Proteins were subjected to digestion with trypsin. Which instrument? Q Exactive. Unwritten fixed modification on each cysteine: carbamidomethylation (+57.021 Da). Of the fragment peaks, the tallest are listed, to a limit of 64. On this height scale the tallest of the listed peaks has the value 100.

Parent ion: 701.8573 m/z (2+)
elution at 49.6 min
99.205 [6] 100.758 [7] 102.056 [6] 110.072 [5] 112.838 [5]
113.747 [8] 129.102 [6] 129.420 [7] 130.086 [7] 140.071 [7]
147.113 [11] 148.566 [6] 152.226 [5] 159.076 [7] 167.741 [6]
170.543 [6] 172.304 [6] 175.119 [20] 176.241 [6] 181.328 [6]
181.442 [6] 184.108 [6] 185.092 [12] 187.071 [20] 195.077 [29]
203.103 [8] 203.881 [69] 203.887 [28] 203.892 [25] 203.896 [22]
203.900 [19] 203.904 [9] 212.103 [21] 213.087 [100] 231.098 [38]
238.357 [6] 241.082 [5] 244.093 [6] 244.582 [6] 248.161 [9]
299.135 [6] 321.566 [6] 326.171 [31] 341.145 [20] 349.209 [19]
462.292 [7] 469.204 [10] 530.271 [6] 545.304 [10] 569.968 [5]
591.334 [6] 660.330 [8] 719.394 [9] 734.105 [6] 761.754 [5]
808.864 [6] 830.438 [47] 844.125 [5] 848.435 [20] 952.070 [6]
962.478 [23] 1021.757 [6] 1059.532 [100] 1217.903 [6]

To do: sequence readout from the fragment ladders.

At charge 2+, a precursor m/z of 701.8573 gives a neutral mass of 1401.700 Da.

y-ion series, C-terminus onward, starting at 19.018 (water plus a proton):
y1 147.113: +128.095 = K
y2 248.161: +101.048 = T
y3 349.209: +101.048 = T
y4 462.292: +113.083 = L/I
y5 591.334: +129.042 = E
y6 719.394: +128.060 = Q
y7 848.435: +129.041 = E
y8 962.478: +114.043 = N
y9 1059.532: +97.054 = P
Final y -> MH+: 343.18 = a gap that this step does not resolve

These steps get as far as <343.18>PNEQELTTK, leaving the gaps open. Each L may be isoleucine.

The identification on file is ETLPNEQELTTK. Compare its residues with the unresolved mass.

343.18: ETL, 343.174 by calculation
Its calculated mass is 1401.699 Da, and the precursor gives 1401.700.

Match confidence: 99%
Peak labels: b2-H2O+ = 213.087 | y9+ = 1059.532 | b2+ = 231.098 | b3-H2O+ = 326.171 | y8+ = 962.478 | int. PN = 212.103 | y7+ = 848.435 | int. PNE = 341.145 | y3+ = 349.209 | y1+ = 147.113 | int. PNEQ = 469.204 | y6+ = 719.394 | y2+ = 248.161 | a2+ = 203.103 | y1-NH3+ = 130.086 | y4+ = 462.292 | int. PN-CO = 184.108 | y5+ = 591.334 | y1-H2O+ = 129.102 | int. NE = 244.093 | a1+ = 102.056 | y9++ = 530.271